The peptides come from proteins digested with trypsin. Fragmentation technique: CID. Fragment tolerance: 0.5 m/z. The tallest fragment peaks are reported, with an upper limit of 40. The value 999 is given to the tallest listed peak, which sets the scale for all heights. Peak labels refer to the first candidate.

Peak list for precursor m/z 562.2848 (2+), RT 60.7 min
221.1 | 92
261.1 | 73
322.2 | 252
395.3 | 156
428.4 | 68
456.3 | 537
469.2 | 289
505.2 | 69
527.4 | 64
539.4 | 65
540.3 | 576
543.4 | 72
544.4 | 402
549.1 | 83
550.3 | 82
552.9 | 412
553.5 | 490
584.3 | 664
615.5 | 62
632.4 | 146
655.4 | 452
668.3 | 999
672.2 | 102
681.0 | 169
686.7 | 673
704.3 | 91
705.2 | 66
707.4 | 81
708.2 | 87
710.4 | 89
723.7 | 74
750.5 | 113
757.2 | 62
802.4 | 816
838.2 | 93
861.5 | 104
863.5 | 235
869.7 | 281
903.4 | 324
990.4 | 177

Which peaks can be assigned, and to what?
221.1 [y2], 322.2 [y3], 428.4 [a5], 456.3 [b5], 469.2 [y4], 540.3 [y5], 553.5 [precursor-H2O++], 584.3 [b6], 655.4 [b7], 668.3 [y6], 802.4 [b8], 838.2 [y8], 903.4 [b9], 990.4 [b10]

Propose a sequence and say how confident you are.
AITGLQAFTSD - 99%

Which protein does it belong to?
glutaryl-CoA dehydrogenase (ETF) (A0A8W8I674), residues 428 to 438 (not unique: other genes encoding it, 5).

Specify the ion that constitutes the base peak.
m/z 668.3 corresponds to y6, i.e. the last 6 residues (QAFTSD), charge 1+.

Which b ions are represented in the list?
b5, b6, b7, b8, b9 and b10.

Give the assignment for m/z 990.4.
mz=990.4; ion=b10; description=the first 10 residues (AITGLQAFTS), charge 1+